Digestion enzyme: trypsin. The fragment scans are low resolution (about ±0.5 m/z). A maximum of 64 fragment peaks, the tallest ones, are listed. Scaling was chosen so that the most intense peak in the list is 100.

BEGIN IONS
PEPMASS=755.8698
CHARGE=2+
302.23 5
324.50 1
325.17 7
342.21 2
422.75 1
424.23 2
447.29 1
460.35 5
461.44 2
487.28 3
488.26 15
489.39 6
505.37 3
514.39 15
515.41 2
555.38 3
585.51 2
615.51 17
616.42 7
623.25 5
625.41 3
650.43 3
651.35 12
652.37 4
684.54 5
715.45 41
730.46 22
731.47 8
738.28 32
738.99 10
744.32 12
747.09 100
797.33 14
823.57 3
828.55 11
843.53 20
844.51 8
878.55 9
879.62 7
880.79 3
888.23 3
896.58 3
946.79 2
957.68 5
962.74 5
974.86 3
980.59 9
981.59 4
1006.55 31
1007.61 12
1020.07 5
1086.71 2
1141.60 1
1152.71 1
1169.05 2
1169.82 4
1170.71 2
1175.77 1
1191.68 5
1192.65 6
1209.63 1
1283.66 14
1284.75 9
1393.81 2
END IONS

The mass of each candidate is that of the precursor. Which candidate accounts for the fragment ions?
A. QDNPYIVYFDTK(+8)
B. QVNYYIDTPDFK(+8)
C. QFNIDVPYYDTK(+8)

Chosen: B (QVNYYIDTPDFK(+8)). b and y ions matched: 2 for A, 13 for B and 1 for C.

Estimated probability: 99%
Peak identities: 302.23 (y2+); 325.17 (b3-NH3+); 487.28 (b4-H2O+); 488.26 (b4-NH3+); 489.39 (b4-NH3+ iso1); 505.37 (b4+); 514.39 (y4+); 515.41 (y4+ iso1); 615.51 (y5+); 616.42 (y5+ iso1); 650.43 (b5-H2O+); 651.35 (b5-NH3+); 652.37 (b5-NH3+ iso1); 730.46 (y6+); 731.47 (y6+ iso1); 747.09 (p-H2O++); 843.53 (y7+); 844.51 (y7+ iso1); 878.55 (b7-H2O+); 896.58 (b7+); 980.59 (b8-NH3+); 981.59 (b8-NH3+ iso1); 1006.55 (y8+); 1007.61 (y8+ iso1); 1191.68 (b10-H2O+); 1192.65 (b10-NH3+); 1209.63 (b10+); 1283.66 (y10+); 1284.75 (y10+ iso1)